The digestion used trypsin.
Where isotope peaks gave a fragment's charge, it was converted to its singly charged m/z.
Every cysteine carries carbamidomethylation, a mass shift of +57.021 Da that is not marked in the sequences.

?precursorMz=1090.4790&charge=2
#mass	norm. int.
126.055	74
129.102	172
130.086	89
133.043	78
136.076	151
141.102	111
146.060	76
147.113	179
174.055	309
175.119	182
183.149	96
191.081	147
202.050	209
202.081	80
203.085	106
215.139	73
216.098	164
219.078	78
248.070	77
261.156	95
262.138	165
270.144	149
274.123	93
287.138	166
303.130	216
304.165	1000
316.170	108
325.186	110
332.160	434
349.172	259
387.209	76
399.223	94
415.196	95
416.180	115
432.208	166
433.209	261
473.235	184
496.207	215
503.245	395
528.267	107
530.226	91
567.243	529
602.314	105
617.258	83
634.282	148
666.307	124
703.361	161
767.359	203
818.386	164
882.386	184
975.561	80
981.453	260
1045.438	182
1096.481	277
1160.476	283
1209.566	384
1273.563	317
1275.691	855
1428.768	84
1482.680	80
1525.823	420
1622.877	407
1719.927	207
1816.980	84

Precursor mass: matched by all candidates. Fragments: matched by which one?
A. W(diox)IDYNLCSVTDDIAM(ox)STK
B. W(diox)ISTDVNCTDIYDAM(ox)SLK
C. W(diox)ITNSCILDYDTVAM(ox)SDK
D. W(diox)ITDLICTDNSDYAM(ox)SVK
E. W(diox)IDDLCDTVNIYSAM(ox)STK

The answer is C. The b and y ions that match come to 3 for A, 3 for B, 15 for C, 4 for D and 3 for E.

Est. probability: 90%
Ion assignments: y1 +K at 147.113 | y2 +D at 262.138 | y3 +S at 349.172 | y4 +M(ox) at 496.207 | y5 +A at 567.243 | y6 +V at 666.307 | y7 +T at 767.359 | y8 +D at 882.386 | y9 +Y at 1045.438 | y10 +D at 1160.476 | y11 +L at 1273.563 | y17 2+ at 981.453 | b2 +W(diox)I at 332.160 | b3 +T at 433.209 | b5 +NS at 634.282 | y1-H2O at 129.102 | y1-NH3 at 130.086 | y4-CH4SO at 432.208 | y5-CH4SO at 503.245 | y6-CH4SO at 602.314 | y7-CH4SO at 703.361 | y8-CH4SO at 818.386 | y10-CH4SO at 1096.481 | y11-CH4SO at 1209.566 | y13-CH4SO at 1482.680 | b3-H2O at 415.196 | b4-NH3 at 530.226 | b5-NH3 at 617.258 | a1 at 191.081 | a2 at 304.165 | int. NS at 202.081 | int. IT at 215.139 | int. TN at 216.098 | int. AM(ox) at 219.078 | int. SC at 248.070 | int. CI at 274.123 | int. TNS at 303.130 | int. CIL at 387.209 | C(cam) immonium at 133.043 | Y immonium at 136.076